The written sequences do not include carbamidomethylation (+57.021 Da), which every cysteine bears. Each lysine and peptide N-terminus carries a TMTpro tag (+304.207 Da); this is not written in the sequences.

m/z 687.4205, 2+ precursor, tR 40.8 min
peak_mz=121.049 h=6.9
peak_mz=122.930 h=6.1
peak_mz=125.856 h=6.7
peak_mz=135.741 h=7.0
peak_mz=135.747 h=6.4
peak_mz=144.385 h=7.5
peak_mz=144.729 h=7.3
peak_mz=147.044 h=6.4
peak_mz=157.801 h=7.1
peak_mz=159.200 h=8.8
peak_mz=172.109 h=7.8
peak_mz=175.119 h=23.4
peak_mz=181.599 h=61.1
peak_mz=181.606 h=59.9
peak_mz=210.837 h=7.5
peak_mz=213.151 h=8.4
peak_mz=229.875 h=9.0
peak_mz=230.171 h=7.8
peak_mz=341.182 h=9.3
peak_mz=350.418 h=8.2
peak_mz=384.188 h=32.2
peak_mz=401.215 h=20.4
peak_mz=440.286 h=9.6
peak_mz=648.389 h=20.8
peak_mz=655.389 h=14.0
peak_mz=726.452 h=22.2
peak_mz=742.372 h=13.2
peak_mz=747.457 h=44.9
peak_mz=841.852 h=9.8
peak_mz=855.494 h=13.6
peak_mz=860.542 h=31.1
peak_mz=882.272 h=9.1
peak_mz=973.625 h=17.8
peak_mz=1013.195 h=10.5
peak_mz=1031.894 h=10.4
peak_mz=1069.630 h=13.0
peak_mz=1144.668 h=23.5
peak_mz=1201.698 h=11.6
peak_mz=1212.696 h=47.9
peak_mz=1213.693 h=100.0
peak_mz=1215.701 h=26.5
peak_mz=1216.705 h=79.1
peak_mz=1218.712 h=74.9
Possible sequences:
#1 TLEVIIPER	0.99
Modifications: only the fixed ones
Monoisotopic mass: 1372.8251 Da
Error: +1.0 ppm
Protein match: Ubiquitin-conjugating enzyme E2 T (Ube2t, Q9CQ37)
Location: 52-60
Organism: Mus musculus
Termini: one end was not made by the enzyme
Stretches of unproven order: T1-L2, P7-E8
Ion assignments: 175.119 = y1; 401.215 = y3; 726.452 = y6; 855.494 = y7; 648.389 = b3; 747.457 = b4; 860.542 = b5; 973.625 = b6; 384.188 = y3-17

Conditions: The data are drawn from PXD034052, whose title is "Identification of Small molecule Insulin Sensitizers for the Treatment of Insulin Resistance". Organism: Mus musculus. Reduction, alkylation, SP3 cleanup, trypsin/Lys-C digestion, TMTpro-16plex labelling, pooling, basic pH reverse-phase fractionation (24 fractions, 12 analysed), stage-tip desalting, LC-MS/MS on Orbitrap Eclipse. The proteins underwent trypsin digestion. Setup: Orbitrap Eclipse, HCD.